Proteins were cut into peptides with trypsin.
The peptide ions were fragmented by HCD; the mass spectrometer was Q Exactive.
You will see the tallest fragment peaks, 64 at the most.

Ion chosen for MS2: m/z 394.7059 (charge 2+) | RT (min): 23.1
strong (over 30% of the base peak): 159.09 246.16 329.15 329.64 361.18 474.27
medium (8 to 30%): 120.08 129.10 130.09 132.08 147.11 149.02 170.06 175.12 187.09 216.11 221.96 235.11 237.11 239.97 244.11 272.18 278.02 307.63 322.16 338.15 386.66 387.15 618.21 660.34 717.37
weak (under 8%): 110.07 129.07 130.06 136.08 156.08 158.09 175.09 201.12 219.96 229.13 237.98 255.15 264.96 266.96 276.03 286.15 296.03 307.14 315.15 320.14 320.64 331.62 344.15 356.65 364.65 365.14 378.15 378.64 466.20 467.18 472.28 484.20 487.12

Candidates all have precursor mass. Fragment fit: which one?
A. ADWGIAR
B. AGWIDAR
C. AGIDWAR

B, i.e. AGWIDAR. Matched b and y ions: 3 for A, 8 for B and 5 for C.

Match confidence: 0.99
What each peak is: 129.07 [b2]; 158.09 [y1-NH3]; 159.09 [immonium W]; 175.12 [y1]; 216.11 [int GW-CO]; 229.13 [y2-NH3]; 244.11 [int GW]; 246.16 [y2]; 315.15 [b3]; 322.16 [y5-NH3++]; 344.15 [y3-NH3]; 361.18 [y3]; 474.27 [y4]; 660.34 [y5]; 717.37 [y6]